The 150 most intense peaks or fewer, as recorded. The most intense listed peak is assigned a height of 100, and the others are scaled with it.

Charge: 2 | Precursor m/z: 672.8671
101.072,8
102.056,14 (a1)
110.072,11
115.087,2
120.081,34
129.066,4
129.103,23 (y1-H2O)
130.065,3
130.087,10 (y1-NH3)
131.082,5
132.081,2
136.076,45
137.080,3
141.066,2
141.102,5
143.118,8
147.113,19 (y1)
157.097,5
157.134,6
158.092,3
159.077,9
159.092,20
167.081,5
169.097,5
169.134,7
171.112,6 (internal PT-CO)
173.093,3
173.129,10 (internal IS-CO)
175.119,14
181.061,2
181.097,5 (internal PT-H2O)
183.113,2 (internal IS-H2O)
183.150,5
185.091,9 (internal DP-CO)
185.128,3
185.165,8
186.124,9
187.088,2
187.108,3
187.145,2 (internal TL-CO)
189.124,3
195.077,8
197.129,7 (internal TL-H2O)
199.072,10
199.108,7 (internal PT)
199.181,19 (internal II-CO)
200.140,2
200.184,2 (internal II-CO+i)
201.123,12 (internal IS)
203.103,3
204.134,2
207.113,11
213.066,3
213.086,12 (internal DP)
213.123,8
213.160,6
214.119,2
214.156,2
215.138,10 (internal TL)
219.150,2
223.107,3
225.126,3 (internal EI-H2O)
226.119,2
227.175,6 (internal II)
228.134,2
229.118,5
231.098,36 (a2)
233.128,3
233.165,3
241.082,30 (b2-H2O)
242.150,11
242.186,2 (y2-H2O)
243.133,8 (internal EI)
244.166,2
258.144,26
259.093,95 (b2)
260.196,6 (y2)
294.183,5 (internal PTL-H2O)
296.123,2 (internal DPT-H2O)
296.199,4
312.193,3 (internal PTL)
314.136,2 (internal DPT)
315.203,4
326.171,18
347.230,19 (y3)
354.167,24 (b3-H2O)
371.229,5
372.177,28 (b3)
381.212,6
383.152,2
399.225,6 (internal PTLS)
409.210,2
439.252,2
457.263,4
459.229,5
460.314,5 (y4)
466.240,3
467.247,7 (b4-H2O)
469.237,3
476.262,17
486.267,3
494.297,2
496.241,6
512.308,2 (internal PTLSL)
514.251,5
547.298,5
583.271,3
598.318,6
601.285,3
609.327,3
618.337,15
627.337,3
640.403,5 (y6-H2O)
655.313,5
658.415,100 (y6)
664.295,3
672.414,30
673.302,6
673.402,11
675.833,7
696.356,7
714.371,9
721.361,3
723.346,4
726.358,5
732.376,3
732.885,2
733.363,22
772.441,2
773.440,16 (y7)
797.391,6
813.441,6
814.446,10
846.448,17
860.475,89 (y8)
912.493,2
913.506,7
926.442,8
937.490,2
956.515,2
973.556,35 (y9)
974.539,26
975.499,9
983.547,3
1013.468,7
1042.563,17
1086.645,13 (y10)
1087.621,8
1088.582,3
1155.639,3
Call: EEIISDPTLSLK
Chance of being right: 99%
Calculated monoisotopic mass: 1343.7184 Da
Backbone bonds with an ion: 9 of 11
Neutral mass: 1343.720 Da

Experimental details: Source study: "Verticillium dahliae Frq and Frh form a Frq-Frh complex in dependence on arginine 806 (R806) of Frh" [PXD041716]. organism=Verticillium dahliae JR2. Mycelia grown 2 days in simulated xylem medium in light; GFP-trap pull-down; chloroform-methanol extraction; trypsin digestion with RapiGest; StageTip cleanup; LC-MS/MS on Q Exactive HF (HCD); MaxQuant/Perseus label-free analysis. Conditions of this sample: strain: JR2; material: mycelium; medium: simulated xylem medium; time: 2 days; extract: GFP pull-down eluate. Protease: trypsin. Instrument of acquisition: Q Exactive HF. Fragment peaks have been charge-reduced to 1+ wherever their charge could be determined.